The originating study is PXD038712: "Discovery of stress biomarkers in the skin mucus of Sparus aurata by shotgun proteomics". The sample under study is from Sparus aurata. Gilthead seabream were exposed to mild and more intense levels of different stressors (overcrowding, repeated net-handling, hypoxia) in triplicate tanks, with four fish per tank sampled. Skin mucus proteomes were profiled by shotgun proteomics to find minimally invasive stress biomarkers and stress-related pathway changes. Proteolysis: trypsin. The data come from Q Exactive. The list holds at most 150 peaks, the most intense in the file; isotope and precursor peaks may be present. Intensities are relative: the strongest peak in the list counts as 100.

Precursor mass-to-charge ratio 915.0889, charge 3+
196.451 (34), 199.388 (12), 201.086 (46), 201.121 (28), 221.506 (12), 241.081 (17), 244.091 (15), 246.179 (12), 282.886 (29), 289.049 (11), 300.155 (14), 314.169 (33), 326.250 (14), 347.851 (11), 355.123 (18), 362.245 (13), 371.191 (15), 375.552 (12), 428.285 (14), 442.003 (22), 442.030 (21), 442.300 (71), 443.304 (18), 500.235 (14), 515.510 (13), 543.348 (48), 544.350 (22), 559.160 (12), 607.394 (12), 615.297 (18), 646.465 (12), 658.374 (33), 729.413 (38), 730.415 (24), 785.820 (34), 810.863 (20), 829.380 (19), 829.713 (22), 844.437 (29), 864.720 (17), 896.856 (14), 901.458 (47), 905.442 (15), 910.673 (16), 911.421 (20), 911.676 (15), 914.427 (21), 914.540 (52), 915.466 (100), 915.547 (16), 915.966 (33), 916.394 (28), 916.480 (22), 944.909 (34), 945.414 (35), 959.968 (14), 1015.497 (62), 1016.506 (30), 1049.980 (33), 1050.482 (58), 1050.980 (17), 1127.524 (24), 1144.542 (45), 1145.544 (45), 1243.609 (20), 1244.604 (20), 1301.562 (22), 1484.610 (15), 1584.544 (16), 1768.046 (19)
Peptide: LAELDANGETNGDAEVENGDADTPVVK (high)
Calculated monoisotopic mass: 2742.2468 Da
Mass error: -0.7 ppm
Explained intensity: 36%
Bond coverage: 11 of 26
Protein: Nucleolar protein 56 (NOP56, A0A671U1L6)
Observed mass: 2742.245 Da
Identified fragments: 246.179 (y2); 442.300 (y4); 543.348 (y5); 658.374 (y6); 729.413 (y7); 844.437 (y8); 901.458 (y9); 1015.497 (y10); 1144.542 (y11); 1243.609 (y12); 314.169 (b3); 1127.524 (y11-NH3); 244.091 (int. GDA); 300.155 (int. LDA); 443.304 (y4 isotope); 544.350 (y5 isotope); 730.415 (y7 isotope); 1016.506 (y10 isotope); 1145.544 (y11 isotope); 1244.604 (y12 isotope)